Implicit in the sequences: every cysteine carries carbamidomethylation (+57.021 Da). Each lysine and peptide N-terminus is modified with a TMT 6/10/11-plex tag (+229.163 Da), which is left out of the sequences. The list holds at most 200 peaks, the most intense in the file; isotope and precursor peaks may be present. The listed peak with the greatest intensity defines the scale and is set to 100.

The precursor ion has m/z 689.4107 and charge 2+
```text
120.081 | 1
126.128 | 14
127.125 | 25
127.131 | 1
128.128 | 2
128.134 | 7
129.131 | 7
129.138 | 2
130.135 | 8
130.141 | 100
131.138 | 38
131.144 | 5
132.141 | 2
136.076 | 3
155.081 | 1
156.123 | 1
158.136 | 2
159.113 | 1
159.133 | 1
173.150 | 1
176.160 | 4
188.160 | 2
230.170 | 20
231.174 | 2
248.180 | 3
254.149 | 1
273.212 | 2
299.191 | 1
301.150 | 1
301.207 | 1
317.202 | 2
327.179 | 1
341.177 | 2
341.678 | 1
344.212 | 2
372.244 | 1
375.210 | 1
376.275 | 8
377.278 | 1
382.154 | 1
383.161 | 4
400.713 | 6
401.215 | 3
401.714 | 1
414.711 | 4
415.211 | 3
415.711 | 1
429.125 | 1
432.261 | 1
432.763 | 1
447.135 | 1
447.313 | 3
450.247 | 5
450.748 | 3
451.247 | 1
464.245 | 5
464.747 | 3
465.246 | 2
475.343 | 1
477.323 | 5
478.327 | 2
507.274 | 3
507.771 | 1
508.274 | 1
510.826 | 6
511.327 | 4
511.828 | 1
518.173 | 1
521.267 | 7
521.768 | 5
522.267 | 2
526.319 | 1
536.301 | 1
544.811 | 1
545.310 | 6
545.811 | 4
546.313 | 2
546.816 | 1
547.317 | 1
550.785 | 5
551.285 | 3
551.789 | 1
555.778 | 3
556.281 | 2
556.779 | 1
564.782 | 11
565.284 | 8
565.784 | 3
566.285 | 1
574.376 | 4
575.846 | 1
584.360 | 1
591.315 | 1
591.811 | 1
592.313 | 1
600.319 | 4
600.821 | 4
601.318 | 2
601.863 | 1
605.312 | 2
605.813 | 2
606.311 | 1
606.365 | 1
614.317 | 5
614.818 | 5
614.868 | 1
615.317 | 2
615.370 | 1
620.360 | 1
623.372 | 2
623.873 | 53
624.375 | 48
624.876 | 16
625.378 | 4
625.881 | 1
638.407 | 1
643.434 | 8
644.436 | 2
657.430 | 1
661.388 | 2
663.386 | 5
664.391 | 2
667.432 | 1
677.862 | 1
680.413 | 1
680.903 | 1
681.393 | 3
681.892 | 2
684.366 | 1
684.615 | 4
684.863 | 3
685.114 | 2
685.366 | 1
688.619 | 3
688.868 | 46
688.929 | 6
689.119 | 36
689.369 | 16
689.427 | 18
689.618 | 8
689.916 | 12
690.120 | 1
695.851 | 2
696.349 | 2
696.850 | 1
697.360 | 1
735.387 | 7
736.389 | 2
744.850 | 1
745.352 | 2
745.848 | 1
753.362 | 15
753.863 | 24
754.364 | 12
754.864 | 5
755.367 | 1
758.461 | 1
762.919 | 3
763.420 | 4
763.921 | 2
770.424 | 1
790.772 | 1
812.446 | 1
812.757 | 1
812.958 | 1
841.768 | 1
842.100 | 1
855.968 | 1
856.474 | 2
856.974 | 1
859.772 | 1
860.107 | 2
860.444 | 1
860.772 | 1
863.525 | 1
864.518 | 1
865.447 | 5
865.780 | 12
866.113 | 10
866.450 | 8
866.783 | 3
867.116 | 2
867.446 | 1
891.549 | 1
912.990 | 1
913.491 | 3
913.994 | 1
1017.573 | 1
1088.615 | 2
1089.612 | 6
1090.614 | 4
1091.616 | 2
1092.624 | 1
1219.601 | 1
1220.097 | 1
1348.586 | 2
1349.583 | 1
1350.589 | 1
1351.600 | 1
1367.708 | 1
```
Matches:
* NYLDPVAK, probable
PTMs: only the fixed ones
Matched intensity: 30%
Backbone bonds with an ion: 6 of 7
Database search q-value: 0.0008
Species: Oceanidesulfovibrio marinus
Measured neutral mass: 1376.807 Da
Peak identities: 126.128: reporter, 127.125: reporter, 127.131: reporter, 128.128: reporter, 128.134: reporter, 129.131: reporter, 129.138: reporter, 130.135: reporter, 130.141: reporter, 131.138: reporter, 131.144: reporter, 132.141: reporter iso1, 136.076: immonium Y, 230.170: cleaved tag, 231.174: cleaved tag iso1, 344.212: b1, 376.275: y1, 377.278: y1 iso1, 447.313: y2, 507.274: b2, 508.274: b2 iso1, 620.360: b3, 643.434: y4, 644.436: y4 iso1, 680.903: precursor-17^2+, 735.387: b4, 736.389: b4 iso1, 758.461: y5, 913.491: b6-18, 1017.573: y7-17

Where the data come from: Sample species: Oceanidesulfovibrio marinus. Recorded for this sample: run type: fraction series; strain: CS1; material: cells. enzyme=trypsin. The instrument in this experiment was Q Exactive Plus; ions were fragmented by HCD.